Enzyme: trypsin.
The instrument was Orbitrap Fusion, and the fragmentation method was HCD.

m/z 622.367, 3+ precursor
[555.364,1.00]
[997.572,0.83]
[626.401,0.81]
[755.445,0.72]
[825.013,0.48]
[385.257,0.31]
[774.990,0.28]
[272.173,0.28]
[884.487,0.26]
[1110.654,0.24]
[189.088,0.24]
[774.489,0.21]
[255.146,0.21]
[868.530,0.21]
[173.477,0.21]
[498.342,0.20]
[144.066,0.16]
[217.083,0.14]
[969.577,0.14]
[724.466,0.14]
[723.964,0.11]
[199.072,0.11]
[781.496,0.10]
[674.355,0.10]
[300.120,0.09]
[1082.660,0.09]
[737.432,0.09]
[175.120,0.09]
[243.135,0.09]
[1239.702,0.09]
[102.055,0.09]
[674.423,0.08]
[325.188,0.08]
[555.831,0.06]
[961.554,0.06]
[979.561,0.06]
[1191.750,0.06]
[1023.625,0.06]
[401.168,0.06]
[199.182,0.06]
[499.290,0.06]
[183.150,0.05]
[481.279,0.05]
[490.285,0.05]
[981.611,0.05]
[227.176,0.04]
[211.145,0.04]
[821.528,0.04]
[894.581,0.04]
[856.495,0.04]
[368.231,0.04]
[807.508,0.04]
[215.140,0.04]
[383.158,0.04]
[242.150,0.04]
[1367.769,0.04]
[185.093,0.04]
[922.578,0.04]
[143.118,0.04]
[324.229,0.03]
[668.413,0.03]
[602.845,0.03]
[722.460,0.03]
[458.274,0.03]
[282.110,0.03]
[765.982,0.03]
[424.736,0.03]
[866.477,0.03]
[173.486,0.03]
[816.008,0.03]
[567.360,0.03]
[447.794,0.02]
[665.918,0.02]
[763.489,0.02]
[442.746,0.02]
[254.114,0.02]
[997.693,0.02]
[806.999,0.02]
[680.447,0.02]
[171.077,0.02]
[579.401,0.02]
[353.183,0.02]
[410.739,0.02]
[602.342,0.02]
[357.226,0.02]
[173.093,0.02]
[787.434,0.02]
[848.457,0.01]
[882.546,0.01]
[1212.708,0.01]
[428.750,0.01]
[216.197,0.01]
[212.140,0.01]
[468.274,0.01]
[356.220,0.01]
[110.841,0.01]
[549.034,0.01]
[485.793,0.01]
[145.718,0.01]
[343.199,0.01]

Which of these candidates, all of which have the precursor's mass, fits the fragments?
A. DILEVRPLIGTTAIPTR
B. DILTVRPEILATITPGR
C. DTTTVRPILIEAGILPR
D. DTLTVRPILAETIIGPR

C
b and y ions matched in the spectrum: 1 for A, 1 for B, 23 for C and 10 for D.

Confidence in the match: secure
Peak labels:
102.055,imm E
175.120,y1
183.150,PI-CO internal
189.088,a2
199.072,b2-H2O
199.182,IL-CO internal
211.145,PI internal
215.140,IE-CO internal
217.083,b2
227.176,IL internal
242.150,AGI internal
243.135,IE internal
255.146,y2-NH3
272.173,y2
300.120,b3-H2O
324.229,PIL internal
356.220,LIE internal
357.226,TVR internal
368.231,y3-NH3
385.257,y3
401.168,b4-H2O
442.746,b8^2
458.274,TTVR internal
490.285,b9-H2O^2
498.342,y4
499.290,b9^2
555.364,y5
555.831,b10^2
626.401,y6
665.918,y12-NH3^2
674.355,b6
723.964,y13^2
724.466,y13^2 isotope
737.432,y7-H2O
755.445,y7
765.982,y14-NH3^2
774.489,y14^2
774.990,y14^2 isotope
816.008,y15-H2O^2
825.013,y15^2
856.495,a8
866.477,b8-H2O
868.530,y8
884.487,b8
969.577,a9
979.561,b9-H2O
981.611,y9
997.572,b9
1082.660,a10
1110.654,b10
1191.750,y11
1239.702,b11
1367.769,b13